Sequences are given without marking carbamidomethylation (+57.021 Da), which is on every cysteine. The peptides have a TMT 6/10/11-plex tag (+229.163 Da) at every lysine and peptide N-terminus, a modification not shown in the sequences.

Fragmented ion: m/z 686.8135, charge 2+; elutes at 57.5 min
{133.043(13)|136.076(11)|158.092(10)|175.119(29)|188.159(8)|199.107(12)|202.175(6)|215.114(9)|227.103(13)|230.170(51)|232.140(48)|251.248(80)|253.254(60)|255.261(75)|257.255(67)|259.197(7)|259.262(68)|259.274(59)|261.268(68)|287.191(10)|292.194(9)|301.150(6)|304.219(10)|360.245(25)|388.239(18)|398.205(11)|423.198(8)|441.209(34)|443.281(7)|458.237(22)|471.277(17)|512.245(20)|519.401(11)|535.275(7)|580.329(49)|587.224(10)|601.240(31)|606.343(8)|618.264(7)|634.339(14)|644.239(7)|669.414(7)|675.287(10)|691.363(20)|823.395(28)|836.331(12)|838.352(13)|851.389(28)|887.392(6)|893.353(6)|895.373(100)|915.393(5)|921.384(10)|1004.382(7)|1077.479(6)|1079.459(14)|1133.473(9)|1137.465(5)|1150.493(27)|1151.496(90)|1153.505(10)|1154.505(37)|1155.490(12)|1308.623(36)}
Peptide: GTM[Oxidation]YGCPEGR
Confidence: firm, 99%
Other contenders: none in contention
PTMs: oxidation on M3
Molecular formula: C53[13C]4H90N15[15N]O19S2
Theoretical neutral mass: 1371.6114 Da
Precursor error: +0.8 ppm
Matched intensity: 30%
Protein's organism: Mytilus galloprovincialis
Measured neutral mass: 1371.612 Da
Order taken from the database: P7-E8
Matched peaks: 175.119 -> y1, 232.140 -> y2, 458.237 -> y4, 618.264 -> y5, 675.287 -> y6, 838.352 -> y7, 287.191 -> b1, 388.239 -> b2, 535.275 -> b3, 915.393 -> b6, 158.092 -> y1-NH3, 215.114 -> y2-NH3, 441.209 -> y4-NH3, 601.240 -> y5-NH3, 921.384 -> y8-CH4SO, 471.277 -> b3-CH4SO, 634.339 -> b4-CH4SO, 691.363 -> b5-CH4SO, 851.389 -> b6-CH4SO, 259.197 -> a1, 360.245 -> a2, 887.392 -> a6, 133.043 -> imm(C(cam)), 136.076 -> imm(Y), 230.170 -> intact tag

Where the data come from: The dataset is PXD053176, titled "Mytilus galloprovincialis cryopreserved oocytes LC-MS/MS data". The sample material stems from Mytilus galloprovincialis. The sample: material: oocytes; multiplexed conditions: seawater control, DMSO 1.5 M, ethylene glycol 1.5 M, each cryoprotectant with flash freezing or monitored slow freezing; fraction: 2. The peptides come from proteins digested with trypsin. The instrument in this experiment was LTQ Orbitrap Elite.